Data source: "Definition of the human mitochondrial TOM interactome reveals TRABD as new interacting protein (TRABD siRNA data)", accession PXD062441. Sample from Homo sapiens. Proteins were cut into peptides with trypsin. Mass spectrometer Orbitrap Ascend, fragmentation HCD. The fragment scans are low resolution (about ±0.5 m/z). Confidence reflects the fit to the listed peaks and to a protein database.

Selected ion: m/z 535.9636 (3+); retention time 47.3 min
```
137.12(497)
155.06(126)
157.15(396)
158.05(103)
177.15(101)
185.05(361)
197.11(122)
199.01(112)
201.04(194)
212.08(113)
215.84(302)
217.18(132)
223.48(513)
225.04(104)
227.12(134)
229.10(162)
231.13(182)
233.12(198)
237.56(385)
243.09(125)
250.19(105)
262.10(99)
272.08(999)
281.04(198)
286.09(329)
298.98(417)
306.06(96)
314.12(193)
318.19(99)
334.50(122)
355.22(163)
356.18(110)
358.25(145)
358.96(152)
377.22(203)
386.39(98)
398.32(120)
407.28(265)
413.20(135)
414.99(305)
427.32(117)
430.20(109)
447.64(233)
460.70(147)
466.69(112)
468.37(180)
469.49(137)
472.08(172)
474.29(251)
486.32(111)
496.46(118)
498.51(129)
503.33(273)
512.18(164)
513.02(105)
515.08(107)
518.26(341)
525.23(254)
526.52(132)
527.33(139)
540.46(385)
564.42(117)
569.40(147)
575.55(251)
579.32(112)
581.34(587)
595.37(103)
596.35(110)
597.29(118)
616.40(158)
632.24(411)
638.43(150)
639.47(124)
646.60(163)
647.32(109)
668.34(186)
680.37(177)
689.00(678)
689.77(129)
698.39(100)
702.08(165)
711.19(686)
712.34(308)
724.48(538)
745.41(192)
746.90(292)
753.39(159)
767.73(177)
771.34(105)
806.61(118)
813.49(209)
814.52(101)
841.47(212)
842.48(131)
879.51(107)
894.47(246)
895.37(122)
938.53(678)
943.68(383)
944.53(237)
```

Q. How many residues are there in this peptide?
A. A total of 14 residues.

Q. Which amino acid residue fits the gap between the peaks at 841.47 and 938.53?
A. Difference 97.06, in line with proline (P) (residue mass 97.05).

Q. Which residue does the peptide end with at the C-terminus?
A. The residue is lysine (K).

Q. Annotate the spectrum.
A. y1 155.06, y3 355.22, y5 581.34, y7 841.47, y8 938.53, y9++ 518.26, y12++ 698.39, y13++ 746.90, b3 377.22, b4 474.29, b4++ 237.56, b5++ 286.09, b6 668.34, b8 894.47, y1-H2O 137.12, y7 iso1 842.48, b8 iso1 895.37

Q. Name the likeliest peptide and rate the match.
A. LPR(+10.01)PPPPEMPESLK(+8.01) (99%)

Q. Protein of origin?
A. Solute carrier family 25 member 3 (SLC25A3, Q00325), residues 342 to 355.

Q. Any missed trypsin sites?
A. No site was missed.

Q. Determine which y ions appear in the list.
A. y1, y3, y5, y7, y8, y9, y12 and y13.